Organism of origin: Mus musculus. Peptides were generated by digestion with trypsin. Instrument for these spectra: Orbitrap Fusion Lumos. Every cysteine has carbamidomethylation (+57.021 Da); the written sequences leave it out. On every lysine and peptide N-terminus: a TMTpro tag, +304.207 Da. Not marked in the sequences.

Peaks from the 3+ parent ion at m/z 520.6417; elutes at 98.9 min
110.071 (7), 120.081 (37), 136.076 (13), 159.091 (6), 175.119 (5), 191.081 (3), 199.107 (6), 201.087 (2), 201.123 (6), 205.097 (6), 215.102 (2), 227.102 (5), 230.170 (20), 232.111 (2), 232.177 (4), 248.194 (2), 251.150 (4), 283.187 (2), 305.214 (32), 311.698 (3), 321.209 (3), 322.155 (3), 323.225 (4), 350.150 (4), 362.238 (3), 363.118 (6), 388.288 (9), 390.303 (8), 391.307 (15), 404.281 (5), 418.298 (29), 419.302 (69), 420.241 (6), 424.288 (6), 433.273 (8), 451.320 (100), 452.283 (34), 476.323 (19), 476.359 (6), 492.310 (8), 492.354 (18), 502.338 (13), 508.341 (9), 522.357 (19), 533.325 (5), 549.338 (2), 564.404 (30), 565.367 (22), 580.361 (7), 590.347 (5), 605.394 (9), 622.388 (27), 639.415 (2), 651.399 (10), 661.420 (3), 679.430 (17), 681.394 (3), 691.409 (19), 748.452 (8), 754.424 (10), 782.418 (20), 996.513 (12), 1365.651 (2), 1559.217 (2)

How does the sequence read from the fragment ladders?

Charge 3+ and m/z 520.6417 put the neutral mass of the precursor at 1558.903 Da.

With water plus a proton (19.018) as the starting point, the y ladder from the C-terminus reads:
y1 451.320: +432.302 = K(+304.21)
y2 564.404: +113.084 = L/I
y3 679.430: +115.026 = D
Remaining mass between the last y ion and MH+: 880.48 = an unresolved gap

The b ladder begins at 1.007 (a proton) and is read from the N-terminus:
b1 452.283: +451.276 = F with the terminal +304.21
b2 565.367: +113.084 = L/I
b3 622.388: +57.021 = G
b4 782.418: +160.030 = C(+57.02)
b6 996.513: +214.095 = a gap that could be D + V
Delta mass, final b ion to full peptide (MH+ minus water): 545.39 = a gap that could be K(+304.21) + L/I

Across the two ladders, b 782.418 to the complement of y 679.430: 99.07 = V

The sequence assigned to this spectrum is FLGCVDIK, and its computed mass is 1558.904 Da. The mass differences alone cannot distinguish L from I.

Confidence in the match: 99%
Explained peaks:
| m/z | ion |
|---|---|
| 120.081 | Imm-F |
| 305.214 | cleaved tag |
| 424.288 | a1 |
| 451.320 | y1 |
| 452.283 | b1 |
| 564.404 | y2 |
| 565.367 | b2 |
| 622.388 | b3 |
| 661.420 | y3-H2O |
| 679.430 | y3 |
| 754.424 | a4 |
| 782.418 | b4 |
| 996.513 | b6 |